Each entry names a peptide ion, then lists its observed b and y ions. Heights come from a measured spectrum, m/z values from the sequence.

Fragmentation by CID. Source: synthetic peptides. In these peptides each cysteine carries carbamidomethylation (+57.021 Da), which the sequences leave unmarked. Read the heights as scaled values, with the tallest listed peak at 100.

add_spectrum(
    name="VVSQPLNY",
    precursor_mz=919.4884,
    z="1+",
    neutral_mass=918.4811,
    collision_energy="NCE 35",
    mzs=np.array([296.124, 409.208, 414.235, 506.261, 511.287, 624.372, 634.320, 721.352, 738.414]),
    intensities=np.array([5, 2, 4, 100, 1, 8, 6, 23, 42]),
    assignment=["y2", "y3", "b4", "y4", "b5", "b6", "y5", "y6", "b7"]
)

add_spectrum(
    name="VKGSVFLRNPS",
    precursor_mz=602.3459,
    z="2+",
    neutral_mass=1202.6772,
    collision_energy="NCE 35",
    mzs=np.array([203.103, 228.171, 285.192, 317.146, 366.226, 367.203, 372.224, 416.737, 444.277, 460.253, 471.293, 473.247, 488.764, 501.298, 549.825, 552.812, 586.331, 618.361, 731.445, 733.399, 832.468, 887.546, 919.500, 976.521, 1001.589]),
    intensities=np.array([8, 10, 6, 3, 2, 1, 6, 2, 3, 2, 16, 26, 3, 16, 40, 55, 17, 9, 12, 51, 18, 11, 11, 100, 17]),
    assignment=["y2", "b2", "b3", "y3", "b7(2+)", "y6(2+)", "b4", "y7(2+)", "b8(2+)", "y8(2+)", "b5", "y4", "y9(2+)", "b9(2+)", "b10(2+)", "y10(2+)", "y5", "b6", "b7", "y6", "y7", "b8", "y8", "y9", "b9"]
)

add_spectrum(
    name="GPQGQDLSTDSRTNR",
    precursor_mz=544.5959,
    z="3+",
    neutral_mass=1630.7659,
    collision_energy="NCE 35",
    mzs=np.array([283.140, 317.175, 340.162, 374.688, 425.212, 468.728, 525.270, 583.247, 633.343, 646.813, 675.324, 739.353, 999.438]),
    intensities=np.array([2, 24, 1, 1, 3, 14, 7, 12, 2, 6, 100, 15, 4]),
    assignment=["b3", "y5(2+)", "b4", "y6(2+)", "y7(2+)", "y8(2+)", "y9(2+)", "b6", "y5", "y11(2+)", "y12(2+)", "y13(2+)", "b10"]
)

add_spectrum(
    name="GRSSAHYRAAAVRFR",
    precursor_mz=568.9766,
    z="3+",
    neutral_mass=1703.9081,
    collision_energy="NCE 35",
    mzs=np.array([298.649, 458.231, 493.749, 529.268, 555.320, 596.290, 614.321, 659.368, 692.371, 702.884, 746.400, 765.905, 790.468]),
    intensities=np.array([6, 39, 6, 17, 100, 11, 11, 11, 17, 11, 50, 28, 11]),
    assignment=["b6(2+)", "b8(2+)", "b9(2+)", "b10(2+)", "y9(2+)", "b6", "b12(2+)", "y11(2+)", "b13(2+)", "y12(2+)", "y13(2+)", "b14(2+)", "y7"]
)

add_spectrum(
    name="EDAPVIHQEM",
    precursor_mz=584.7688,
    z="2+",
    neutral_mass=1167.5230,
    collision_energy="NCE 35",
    mzs=np.array([245.077, 279.101, 316.114, 381.693, 407.159, 413.167, 427.215, 445.722, 462.734, 510.243, 512.235, 520.247, 544.218, 625.319, 657.302, 756.371, 762.378, 853.424, 890.437, 924.461, 1019.479]),
    intensities=np.array([8, 3, 11, 3, 4, 1, 100, 3, 28, 16, 12, 4, 71, 14, 59, 12, 3, 73, 4, 13, 10]),
    assignment=["b2", "y2", "b3", "b7(2+)", "y3", "b4", "y7(2+)", "b8(2+)", "y8(2+)", "b9(2+)", "b5", "y9(2+)", "y4", "b6", "y5", "y6", "b7", "y7", "b8", "y8", "b9"]
)

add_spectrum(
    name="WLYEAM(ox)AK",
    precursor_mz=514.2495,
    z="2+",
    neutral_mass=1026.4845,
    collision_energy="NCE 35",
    mzs=np.array([218.150, 283.136, 300.171, 365.185, 436.222, 463.234, 565.265, 592.277, 728.328, 841.412]),
    intensities=np.array([2, 4, 31, 5, 8, 6, 15, 2, 100, 6]),
    assignment=["y2", "y5(2+)", "b2", "y3", "y4", "b3", "y5", "b4", "y6", "y7"]
)

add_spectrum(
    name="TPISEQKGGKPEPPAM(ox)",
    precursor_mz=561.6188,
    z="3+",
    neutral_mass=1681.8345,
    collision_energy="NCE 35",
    mzs=np.array([166.053, 199.108, 237.090, 312.192, 334.143, 399.224, 431.196, 450.218, 514.266, 528.266, 578.295, 626.830, 642.816, 656.325, 657.291, 675.357, 686.332, 723.883, 742.874, 759.402, 784.420, 785.386, 791.401, 899.429]),
    intensities=np.array([6, 4, 4, 6, 4, 3, 25, 3, 16, 68, 9, 18, 8, 4, 8, 8, 34, 17, 68, 100, 5, 3, 16, 5]),
    assignment=["y1", "b2", "y2", "b3", "y3", "b4", "y4", "y9(2+)", "y10(2+)", "b5", "y11(2+)", "b12(2+)", "y12(2+)", "b6", "y6", "b13(2+)", "y13(2+)", "b14(2+)", "y14(2+)", "b15(2+)", "b7", "y7", "y15(2+)", "y9"]
)

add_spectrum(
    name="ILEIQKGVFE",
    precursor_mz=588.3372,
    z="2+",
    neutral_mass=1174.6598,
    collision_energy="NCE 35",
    mzs=np.array([227.175, 295.129, 356.218, 441.276, 451.219, 469.302, 475.253, 514.811, 531.795, 579.314, 597.361, 707.372, 725.456, 820.456, 881.545, 949.499, 1028.614]),
    intensities=np.array([35, 74, 29, 13, 6, 19, 6, 32, 45, 97, 6, 32, 6, 39, 84, 100, 39]),
    assignment=["b2", "y2", "b3", "b8(2+)", "y4", "b4", "y8(2+)", "b9(2+)", "y9(2+)", "y5", "b5", "y6", "b6", "y7", "b8", "y8", "b9"]
)